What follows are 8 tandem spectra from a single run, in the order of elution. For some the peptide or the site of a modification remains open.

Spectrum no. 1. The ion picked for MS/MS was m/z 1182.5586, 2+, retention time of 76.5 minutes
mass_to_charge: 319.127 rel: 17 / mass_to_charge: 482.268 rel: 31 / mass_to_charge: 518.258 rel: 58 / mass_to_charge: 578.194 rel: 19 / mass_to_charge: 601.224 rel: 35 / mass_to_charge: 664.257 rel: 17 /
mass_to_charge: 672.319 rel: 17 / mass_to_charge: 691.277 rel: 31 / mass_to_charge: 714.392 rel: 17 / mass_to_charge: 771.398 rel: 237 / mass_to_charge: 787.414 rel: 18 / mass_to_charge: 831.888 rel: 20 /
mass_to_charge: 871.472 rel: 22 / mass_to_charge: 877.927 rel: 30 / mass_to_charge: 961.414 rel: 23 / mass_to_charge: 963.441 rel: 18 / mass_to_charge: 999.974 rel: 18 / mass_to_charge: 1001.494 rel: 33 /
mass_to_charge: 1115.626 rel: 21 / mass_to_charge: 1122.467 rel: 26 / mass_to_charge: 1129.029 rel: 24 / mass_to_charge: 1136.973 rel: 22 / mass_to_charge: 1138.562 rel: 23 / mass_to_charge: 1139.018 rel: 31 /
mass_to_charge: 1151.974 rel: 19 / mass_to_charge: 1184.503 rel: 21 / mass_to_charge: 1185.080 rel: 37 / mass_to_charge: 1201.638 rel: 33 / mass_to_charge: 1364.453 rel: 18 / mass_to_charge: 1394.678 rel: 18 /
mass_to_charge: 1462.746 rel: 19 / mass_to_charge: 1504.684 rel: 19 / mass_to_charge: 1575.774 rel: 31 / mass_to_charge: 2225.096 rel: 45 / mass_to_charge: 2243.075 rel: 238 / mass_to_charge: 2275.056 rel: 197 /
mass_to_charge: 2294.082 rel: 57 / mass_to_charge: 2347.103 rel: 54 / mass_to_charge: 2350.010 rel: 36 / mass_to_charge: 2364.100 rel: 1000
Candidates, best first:
#1 EGC(+71.04)EAIVDTGTSLM(+15.99)VGPVDEVR [low]
Precursor neutral mass: 2363.103 Da
Annotation:
518.258 → y4+
714.392 → y6+
771.398 → y7+
2364.100 → prec+

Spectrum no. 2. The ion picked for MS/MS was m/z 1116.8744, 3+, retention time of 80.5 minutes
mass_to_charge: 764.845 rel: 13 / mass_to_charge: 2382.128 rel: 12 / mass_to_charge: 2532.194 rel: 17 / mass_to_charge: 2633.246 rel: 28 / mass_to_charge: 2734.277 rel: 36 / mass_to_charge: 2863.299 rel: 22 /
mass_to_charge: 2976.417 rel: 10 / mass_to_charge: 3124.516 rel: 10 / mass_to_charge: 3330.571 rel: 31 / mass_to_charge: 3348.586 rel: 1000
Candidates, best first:
#1 LDGSLETTNEILDSASHDC(+71.04)PLVTQTYGAAAGK [low]
Precursor neutral mass: 3347.601 Da
Annotation:
2382.128 → b22+
2532.194 → y24+
2633.246 → y25+
2734.277 → y26+
2863.299 → y27+
2976.417 → y28+
3348.586 → prec+

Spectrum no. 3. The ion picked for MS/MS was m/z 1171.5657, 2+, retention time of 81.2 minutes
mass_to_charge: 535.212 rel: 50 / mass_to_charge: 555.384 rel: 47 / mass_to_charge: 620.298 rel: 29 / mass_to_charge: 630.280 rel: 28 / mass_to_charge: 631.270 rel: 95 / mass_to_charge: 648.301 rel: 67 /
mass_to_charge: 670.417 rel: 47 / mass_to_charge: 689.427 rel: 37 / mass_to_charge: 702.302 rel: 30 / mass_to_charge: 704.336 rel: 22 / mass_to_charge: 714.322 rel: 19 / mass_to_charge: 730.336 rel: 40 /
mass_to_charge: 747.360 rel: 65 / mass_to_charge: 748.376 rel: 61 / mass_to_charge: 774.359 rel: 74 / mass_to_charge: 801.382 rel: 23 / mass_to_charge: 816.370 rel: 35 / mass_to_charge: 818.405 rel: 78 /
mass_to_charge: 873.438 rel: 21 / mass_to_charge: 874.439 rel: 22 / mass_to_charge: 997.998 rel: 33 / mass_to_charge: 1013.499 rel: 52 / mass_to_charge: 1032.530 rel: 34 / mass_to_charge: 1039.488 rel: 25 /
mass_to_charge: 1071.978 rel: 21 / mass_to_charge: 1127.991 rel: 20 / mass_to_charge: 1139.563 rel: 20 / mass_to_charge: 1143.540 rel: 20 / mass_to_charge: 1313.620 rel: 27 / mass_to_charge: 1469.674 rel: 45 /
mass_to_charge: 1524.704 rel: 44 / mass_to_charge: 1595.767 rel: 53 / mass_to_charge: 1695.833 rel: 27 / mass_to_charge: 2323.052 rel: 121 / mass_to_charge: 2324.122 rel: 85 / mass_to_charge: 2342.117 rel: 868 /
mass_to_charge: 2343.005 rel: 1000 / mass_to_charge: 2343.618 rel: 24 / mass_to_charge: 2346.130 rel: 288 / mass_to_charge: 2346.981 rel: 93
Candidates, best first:
#1 EGNYAIVANVESM(+15.99)DYDPLVVK [high]
Calculated monoisotopic mass: 2341.1148 Da | Precursor neutral mass: 2341.117 Da
Annotation:
535.212 → b5+
555.384 → y5+
620.298 → a6+
630.280 → b6-H2O+
631.270 → b6-NH3+
648.301 → b6+
670.417 → y6+
730.336 → b7-NH3+
747.360 → b7+
801.382 → b8-NH3+
818.405 → b8+
1013.499 → b10-H2O+
1139.563 → prec-CH4SO++
1143.540 → b11-NH3+
1524.704 → y13+
1595.767 → y14+
2342.117 → prec+

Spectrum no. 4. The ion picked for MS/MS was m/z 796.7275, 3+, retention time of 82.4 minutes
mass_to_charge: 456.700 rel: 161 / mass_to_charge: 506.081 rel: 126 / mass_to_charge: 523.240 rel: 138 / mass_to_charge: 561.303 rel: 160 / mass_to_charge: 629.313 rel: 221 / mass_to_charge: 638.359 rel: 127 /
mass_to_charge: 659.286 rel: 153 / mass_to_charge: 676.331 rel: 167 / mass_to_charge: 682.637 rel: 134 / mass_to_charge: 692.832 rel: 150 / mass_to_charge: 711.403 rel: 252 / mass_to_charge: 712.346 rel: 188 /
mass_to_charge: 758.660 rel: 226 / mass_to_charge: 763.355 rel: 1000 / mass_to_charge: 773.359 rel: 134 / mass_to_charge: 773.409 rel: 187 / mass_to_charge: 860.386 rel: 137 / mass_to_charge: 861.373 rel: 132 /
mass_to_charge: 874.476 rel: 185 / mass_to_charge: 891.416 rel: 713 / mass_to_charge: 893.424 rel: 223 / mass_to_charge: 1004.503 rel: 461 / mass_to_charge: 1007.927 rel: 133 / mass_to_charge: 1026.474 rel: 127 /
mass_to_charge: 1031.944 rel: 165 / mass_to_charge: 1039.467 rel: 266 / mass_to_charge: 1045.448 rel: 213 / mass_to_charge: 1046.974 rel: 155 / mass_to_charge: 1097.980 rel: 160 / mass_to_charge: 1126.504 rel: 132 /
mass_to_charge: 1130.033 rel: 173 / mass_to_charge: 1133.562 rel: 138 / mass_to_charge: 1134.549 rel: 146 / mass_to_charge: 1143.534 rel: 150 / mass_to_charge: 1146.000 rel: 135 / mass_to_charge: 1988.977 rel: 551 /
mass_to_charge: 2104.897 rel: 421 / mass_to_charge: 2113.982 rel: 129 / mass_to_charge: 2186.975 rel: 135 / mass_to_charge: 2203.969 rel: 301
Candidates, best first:
#1 TLQWDTDPSVLQLQSDSELGR [high]
Calculated monoisotopic mass: 2387.1605 Da | Precursor neutral mass: 2387.161 Da
Annotation:
561.303 → y5+
676.331 → y6+
763.355 → y7+
860.386 → b7+
891.416 → y8+
1004.503 → y9+
1126.504 → b10-NH3+
1143.534 → b10+

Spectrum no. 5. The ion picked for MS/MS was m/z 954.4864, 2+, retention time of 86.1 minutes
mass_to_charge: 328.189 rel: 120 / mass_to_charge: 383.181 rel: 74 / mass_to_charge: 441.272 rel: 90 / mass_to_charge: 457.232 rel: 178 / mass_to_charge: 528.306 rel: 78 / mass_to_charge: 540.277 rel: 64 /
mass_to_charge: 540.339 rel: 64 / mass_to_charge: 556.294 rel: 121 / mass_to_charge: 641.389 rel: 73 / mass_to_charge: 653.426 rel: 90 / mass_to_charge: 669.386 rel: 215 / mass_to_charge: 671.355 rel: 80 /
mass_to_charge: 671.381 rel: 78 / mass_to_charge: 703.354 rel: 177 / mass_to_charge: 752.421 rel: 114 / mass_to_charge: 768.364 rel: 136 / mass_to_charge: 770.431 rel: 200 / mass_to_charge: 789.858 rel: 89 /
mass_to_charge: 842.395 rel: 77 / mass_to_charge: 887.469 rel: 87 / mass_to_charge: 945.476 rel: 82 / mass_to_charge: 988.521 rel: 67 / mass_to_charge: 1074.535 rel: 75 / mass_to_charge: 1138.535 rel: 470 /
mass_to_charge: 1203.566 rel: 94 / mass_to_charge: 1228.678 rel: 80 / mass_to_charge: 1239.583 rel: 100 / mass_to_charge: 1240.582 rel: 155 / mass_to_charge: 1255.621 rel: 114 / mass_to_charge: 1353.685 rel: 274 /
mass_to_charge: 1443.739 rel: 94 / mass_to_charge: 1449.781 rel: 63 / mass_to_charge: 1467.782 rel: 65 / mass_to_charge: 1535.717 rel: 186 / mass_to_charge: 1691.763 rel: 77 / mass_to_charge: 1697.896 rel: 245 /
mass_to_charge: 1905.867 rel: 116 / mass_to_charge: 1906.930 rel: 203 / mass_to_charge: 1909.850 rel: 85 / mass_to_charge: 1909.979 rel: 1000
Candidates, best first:
#1 VVEEVLTPLGDC(+71.04)FM(+15.99)LR [high]
Calculated monoisotopic mass: 1906.9533 Da | Precursor neutral mass: 1906.958 Da
Annotation:
328.189 → b3+
457.232 → b4+
528.306 → a5+
556.294 → b5+
641.389 → a6+
669.386 → b6+
752.421 → b7-H2O+
770.431 → b7+
945.476 → prec-H2O++
1138.535 → y9+
1239.583 → y10+

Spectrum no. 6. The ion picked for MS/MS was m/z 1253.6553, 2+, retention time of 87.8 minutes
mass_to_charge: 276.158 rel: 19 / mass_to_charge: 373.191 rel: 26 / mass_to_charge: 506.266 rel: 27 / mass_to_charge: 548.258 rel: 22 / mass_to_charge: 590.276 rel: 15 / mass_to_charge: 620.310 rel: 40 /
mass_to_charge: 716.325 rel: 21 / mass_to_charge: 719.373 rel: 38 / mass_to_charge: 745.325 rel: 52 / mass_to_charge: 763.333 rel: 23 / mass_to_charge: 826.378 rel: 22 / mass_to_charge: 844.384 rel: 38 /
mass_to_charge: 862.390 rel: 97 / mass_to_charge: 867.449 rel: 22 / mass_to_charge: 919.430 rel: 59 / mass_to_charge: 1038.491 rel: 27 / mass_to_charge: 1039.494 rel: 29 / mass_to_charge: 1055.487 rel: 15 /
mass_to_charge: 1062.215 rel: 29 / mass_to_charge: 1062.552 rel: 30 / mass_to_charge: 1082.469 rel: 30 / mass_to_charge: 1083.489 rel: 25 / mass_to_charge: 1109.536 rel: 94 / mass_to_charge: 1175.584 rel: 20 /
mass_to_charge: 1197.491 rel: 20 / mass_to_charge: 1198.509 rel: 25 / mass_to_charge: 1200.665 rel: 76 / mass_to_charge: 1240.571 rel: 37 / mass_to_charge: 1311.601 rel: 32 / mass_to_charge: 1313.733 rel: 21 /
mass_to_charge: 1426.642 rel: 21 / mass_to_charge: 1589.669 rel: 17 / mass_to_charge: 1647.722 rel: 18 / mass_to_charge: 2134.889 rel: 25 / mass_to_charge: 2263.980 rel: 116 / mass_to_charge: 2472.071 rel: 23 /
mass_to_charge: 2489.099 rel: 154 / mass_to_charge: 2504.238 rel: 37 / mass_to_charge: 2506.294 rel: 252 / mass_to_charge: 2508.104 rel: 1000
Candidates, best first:
#1 IQEASLSTESFLPAQSESISLIR [low]
#2 GYGKVQAEFPLGPVTTAHRGTYR via the M+1 peak [very low]
Another sequence also explains some of the peaks.
Precursor neutral mass: 2505.296 Da
Annotation under the best match:
1200.665 → y11+
1313.733 → y12+
2506.294 → prec+

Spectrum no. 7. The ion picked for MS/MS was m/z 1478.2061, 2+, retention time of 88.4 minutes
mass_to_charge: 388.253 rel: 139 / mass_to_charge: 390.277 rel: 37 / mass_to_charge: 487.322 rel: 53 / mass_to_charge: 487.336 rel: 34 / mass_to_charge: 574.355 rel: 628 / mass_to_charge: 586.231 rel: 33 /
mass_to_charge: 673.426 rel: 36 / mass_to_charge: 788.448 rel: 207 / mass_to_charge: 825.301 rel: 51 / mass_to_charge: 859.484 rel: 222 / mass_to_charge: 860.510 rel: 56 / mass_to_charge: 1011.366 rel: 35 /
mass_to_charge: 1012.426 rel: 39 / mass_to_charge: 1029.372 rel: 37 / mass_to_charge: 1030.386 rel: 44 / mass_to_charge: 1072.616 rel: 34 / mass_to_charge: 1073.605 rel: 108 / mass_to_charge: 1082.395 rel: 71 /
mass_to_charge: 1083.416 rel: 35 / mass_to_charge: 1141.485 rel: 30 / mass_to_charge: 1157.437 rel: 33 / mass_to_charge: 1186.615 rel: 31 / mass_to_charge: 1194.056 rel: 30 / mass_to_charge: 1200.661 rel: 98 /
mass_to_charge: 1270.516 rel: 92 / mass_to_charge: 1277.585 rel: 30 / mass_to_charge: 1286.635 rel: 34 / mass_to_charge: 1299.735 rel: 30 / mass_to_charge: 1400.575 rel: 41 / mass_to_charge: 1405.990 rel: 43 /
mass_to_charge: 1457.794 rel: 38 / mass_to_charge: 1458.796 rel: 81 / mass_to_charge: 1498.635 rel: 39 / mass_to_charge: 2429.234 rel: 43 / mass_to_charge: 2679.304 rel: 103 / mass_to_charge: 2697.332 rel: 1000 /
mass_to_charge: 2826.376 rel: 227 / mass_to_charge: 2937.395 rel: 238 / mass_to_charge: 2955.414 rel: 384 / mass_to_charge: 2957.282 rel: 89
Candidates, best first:
#1 (+42.01)-SEPGGGGGEDGSAGLEVSAVQNVADVSVLQK [very high]
Calculated monoisotopic mass: 2954.4105 Da | Precursor neutral mass: 2954.398 Da
Annotation:
388.253 → y3+
487.322 → y4+
574.355 → y5+
673.426 → y6+
788.448 → y7+
859.484 → y8+
1011.366 → b12-H2O+
1029.372 → b12+
1072.616 → y10+
1082.395 → b13-H2O+
1157.437 → b14+
1186.615 → y24++
1200.661 → y11+
1270.516 → b15+
1299.735 → y12+
1457.794 → y14+
1498.635 → b17+
2429.234 → y25+
2679.304 → y29-H2O+
2697.332 → y29+
2826.376 → y30+
2955.414 → prec+

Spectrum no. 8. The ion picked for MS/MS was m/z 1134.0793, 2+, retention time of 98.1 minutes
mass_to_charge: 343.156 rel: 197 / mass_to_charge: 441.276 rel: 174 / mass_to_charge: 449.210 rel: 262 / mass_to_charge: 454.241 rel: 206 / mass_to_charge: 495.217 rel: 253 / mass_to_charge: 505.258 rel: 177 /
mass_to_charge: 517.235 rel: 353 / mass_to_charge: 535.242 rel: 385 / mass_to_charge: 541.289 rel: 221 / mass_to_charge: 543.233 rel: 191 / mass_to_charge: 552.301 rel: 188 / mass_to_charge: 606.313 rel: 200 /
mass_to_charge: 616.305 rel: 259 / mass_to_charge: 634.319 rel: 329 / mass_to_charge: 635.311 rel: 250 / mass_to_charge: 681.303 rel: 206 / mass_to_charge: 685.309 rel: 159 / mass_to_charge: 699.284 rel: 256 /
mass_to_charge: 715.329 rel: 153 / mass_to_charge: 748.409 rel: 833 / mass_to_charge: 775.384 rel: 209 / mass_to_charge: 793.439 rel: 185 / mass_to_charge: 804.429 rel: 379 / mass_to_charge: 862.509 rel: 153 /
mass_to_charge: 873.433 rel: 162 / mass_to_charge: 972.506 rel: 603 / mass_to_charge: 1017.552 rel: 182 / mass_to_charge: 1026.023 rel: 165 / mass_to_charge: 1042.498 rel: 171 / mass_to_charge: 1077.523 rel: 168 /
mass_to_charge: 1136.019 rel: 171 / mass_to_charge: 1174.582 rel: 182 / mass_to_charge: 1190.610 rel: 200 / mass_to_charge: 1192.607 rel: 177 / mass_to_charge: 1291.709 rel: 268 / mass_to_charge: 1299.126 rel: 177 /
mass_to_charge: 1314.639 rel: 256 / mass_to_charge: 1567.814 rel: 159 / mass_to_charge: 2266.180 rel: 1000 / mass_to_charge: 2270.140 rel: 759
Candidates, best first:
#1 ELYEVIGC(+71.04)VPVDDLEVYLK [high]
Calculated monoisotopic mass: 2266.1443 Da | Precursor neutral mass: 2266.144 Da
Annotation:
517.235 → b4-H2O+
535.242 → b4+
606.313 → a5+
616.305 → b5-H2O+
634.319 → b5+
804.429 → b7+
1077.523 → b9+
1174.582 → b10+
1190.610 → y10+

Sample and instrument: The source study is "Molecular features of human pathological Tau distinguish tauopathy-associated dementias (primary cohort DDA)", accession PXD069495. The sample analysed here came from Homo sapiens. The sample: material: cerebral cortex; clinical group: chronic traumatic encephalopathy; extract: sarkosyl-insoluble fraction. The protease here was trypsin. Instrument of acquisition: timsTOF Pro.